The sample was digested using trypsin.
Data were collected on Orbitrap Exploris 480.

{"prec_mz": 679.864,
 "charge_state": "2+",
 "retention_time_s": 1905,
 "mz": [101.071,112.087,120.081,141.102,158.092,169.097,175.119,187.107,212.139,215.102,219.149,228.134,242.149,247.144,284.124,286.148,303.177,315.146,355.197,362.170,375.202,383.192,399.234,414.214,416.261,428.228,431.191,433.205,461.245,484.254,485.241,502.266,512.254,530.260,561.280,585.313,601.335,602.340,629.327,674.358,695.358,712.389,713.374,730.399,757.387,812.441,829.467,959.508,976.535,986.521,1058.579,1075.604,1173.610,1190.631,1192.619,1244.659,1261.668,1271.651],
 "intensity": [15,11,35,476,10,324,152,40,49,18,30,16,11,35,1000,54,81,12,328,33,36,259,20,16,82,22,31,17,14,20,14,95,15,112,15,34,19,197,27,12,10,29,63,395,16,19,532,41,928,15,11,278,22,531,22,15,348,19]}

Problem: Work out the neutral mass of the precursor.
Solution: 1357.713 Da, the result of (m/z minus 1.00728) times 2.

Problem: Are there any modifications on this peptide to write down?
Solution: No, none.

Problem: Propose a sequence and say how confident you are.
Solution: PADVFVQWLQR - 0.99

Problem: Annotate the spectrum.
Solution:
- Q immonium, 101.07
- R-17 immonium, 112.09
- F immonium, 120.08
- a2, 141.10
- y1-17, 158.09
- b2, 169.10
- y1, 175.12
- int(DV-28), 187.11
- int(DV), 215.10
- int(VF-28), 219.15
- int(VQ), 228.13
- int(LQ), 242.15
- int(VF), 247.14
- b3, 284.12
- y2-17, 286.15
- y2, 303.18
- int(QW), 315.15
- a4, 355.20
- int(DVF), 362.17
- int(FVQ), 375.20
- b4, 383.19
- y3-17, 399.23
- int(VQW), 414.21
- y3, 416.26
- int(QWL), 428.23
- int(ADVF), 433.21
- a5, 502.27
- b5-18, 512.25
- b5, 530.26
- int(FVQW), 561.28
- y4-17, 585.31
- a6, 601.34
- y4, 602.34
- b6, 629.33
- y5-17, 713.37
- y5, 730.40
- b7, 757.39
- y6-17, 812.44
- y6, 829.47
- y7-17, 959.51
- y7, 976.54
- y8-17, 1058.58
- y8, 1075.60
- y9-17, 1173.61
- y9, 1190.63
- y10, 1261.67

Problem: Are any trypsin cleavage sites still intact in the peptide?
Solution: None were missed.